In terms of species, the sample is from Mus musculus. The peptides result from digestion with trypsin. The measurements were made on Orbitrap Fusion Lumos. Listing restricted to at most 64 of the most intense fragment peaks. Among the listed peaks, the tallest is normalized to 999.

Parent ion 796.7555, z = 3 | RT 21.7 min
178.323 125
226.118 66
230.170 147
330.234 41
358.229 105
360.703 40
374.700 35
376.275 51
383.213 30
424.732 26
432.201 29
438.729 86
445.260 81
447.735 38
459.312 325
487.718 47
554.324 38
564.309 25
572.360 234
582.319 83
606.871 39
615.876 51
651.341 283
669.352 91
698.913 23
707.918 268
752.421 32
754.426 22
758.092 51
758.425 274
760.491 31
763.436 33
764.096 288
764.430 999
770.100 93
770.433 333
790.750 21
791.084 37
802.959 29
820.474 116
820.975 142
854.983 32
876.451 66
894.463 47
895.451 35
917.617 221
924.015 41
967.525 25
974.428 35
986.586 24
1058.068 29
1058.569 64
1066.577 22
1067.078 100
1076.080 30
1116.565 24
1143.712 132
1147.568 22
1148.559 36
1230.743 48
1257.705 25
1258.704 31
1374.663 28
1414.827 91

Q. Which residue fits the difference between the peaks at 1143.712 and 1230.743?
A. A difference of 87.031 is observed; it matches serine (S), residue mass 87.032.

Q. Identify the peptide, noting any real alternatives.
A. (+229.16)-QSHS(+79.97)PQPSSPEPSK(+229.16)K(+229.16), probability 0.99

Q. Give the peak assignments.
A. {"459.312": "y4++", "764.096": "precursor-H3PO4+++", "651.341": "b4-H3PO4+", "707.918": "y9++", "572.360": "y6++", "917.617": "y4+", "230.170": "whole tag", "820.975": "y11++ isotope", "1143.712": "y6+", "820.474": "y11++", "358.229": "b1+", "1414.827": "y9+", "438.729": "b6-H3PO4++", "582.319": "b3+", "445.260": "b2+", "226.118": "internal-PQ", "876.451": "b6-H3PO4+", "615.876": "y7++", "376.275": "y1+", "1230.743": "y7+", "487.718": "b6++", "330.234": "a1+", "606.871": "y7-H2O++", "554.324": "a3+", "791.084": "precursor-NH3+++", "895.451": "y12-NH3++", "974.428": "b6+", "374.700": "b5-H3PO4++", "763.436": "y10-NH3++", "854.983": "y12-H3PO4++", "564.309": "b3-H2O+", "698.913": "y9-H2O++", "1147.568": "b9-H3PO4+", "790.750": "precursor-H2O+++"}